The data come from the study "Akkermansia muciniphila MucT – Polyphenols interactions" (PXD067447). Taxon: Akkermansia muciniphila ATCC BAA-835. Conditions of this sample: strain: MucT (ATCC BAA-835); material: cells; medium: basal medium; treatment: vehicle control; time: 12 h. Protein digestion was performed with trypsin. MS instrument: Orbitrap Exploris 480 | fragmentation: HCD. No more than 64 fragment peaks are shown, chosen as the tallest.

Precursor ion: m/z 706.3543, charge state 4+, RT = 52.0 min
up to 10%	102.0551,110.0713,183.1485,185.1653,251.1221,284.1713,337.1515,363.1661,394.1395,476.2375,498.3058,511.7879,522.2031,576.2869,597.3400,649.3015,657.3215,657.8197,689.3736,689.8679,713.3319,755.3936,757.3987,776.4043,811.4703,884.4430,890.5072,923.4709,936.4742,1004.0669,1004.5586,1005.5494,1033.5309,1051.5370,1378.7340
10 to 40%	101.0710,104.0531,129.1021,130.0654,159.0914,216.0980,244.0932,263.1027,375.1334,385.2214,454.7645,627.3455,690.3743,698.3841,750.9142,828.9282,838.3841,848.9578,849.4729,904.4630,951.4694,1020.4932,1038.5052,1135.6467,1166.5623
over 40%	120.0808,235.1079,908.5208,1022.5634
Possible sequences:
* DFFGRSQLSQFMDQINPLAELTHK - almost certain
Modifications: none
Bond coverage: 16 of 23
Source protein: DNA-directed RNA polymerase subunit beta (rpoB, B2UQY2)
Species: Akkermansia muciniphila
Measured neutral mass: 2821.388 Da
Order not fixed by the main ion series: D1-F2, F3-Q7, D13-Q14, H23-K24
Annotated peaks: 101.0710 (Imm-Q); 102.0551 (Imm-E); 104.0531 (Imm-M); 110.0713 (Imm-H); 120.0808 (Imm-F); 129.1021 (y1-H2O); 216.0980 (internal-SQ); 235.1079 (a2); 244.0932 (internal-DQ); 263.1027 (b2); 284.1713 (y2); 363.1661 (internal-SQF); 375.1334 (internal-MDQ); 385.2214 (y3); 454.7645 (y8++); 476.2375 (b8++); 498.3058 (y4); 511.7879 (y9++); 522.2031 (internal-QFMD); 627.3455 (y5); 657.3215 (b11++); 657.8197 (b11++ 13C); 689.8679 (y12++); 690.3743 (y12++ 13C); 698.3841 (y6); 755.3936 (y13++); 811.4703 (y7); 828.9282 (y14++); 838.3841 (b7); 884.4430 (y15-NH3++); 890.5072 (y8-H2O); 908.5208 (y8); 923.4709 (a8); 936.4742 (y16++); 951.4694 (b8); 1004.5586 (y9-H2O); 1005.5494 (y9-NH3); 1020.4932 (b9-H2O); 1022.5634 (y9); 1038.5052 (b9); 1135.6467 (y10); 1166.5623 (b10); 1378.7340 (y12)